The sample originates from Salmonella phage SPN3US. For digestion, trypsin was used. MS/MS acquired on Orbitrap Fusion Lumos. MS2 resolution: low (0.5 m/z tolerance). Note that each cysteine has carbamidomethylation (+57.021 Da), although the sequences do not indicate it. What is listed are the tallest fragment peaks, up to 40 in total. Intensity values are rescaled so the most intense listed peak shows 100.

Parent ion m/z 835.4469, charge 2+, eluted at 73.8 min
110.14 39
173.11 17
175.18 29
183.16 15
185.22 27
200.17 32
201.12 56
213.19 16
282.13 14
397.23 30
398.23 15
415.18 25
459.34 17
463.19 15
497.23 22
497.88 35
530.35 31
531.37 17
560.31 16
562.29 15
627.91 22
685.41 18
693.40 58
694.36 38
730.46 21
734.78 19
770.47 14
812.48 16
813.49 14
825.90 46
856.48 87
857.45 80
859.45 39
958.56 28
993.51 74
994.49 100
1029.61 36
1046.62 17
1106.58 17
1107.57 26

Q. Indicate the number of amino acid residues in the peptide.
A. 16 residues in total.

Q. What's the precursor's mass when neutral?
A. Multiplying (m/z − 1.00728) by 2 gives a neutral mass of 1668.879 Da.

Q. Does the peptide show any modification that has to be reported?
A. No, none.

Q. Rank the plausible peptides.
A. VIGQNEAVEAVSNAIR
Estimated confidence: secure
Other candidates: -

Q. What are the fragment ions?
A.
175.18	y1
560.31	y5
730.46	y7
859.45	y8
958.56	y9
1029.61	y10
213.19	b2
398.23	b4
627.91	y12-H2O^2+
993.51	b10-H2O
994.49	b10-NH3
185.22	a2

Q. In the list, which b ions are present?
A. b2 and b4.

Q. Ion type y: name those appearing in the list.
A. y1, y5, y7, y8, y9 and y10.

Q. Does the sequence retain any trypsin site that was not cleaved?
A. It has none.